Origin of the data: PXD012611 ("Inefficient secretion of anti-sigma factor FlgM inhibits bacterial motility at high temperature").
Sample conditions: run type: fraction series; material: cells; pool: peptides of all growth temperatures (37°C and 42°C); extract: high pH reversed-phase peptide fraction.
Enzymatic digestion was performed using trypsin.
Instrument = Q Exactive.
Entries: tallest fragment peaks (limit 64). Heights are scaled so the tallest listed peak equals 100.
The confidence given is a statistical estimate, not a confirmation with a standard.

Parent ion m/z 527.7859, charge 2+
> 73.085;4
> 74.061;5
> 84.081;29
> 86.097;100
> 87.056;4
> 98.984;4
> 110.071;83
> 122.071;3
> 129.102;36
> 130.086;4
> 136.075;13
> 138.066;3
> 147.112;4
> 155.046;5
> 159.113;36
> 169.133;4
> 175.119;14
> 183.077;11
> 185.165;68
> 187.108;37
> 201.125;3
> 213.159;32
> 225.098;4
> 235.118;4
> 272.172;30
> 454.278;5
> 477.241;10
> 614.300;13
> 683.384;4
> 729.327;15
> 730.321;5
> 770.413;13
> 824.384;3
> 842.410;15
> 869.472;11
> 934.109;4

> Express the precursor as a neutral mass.
That works out to 1053.557 Da: (m/z − 1.00728) × 2.

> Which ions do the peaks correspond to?
175.119 (y1 +R), 477.241 (y4 +NTS), 614.300 (y5 +H), 729.327 (y6 +D), 842.410 (y7 +L), 213.159 (b2 +LV), 185.165 (a2), 74.061 (imm(T)), 86.097 (imm(L/I)), 87.056 (imm(N)), 110.071 (imm(H))

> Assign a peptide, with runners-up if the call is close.
LVLDHNTSR
Certainty: near certain, 99%

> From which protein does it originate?
HTH-type transcriptional repressor BluR (bluR, P75989), residues 128 to 136.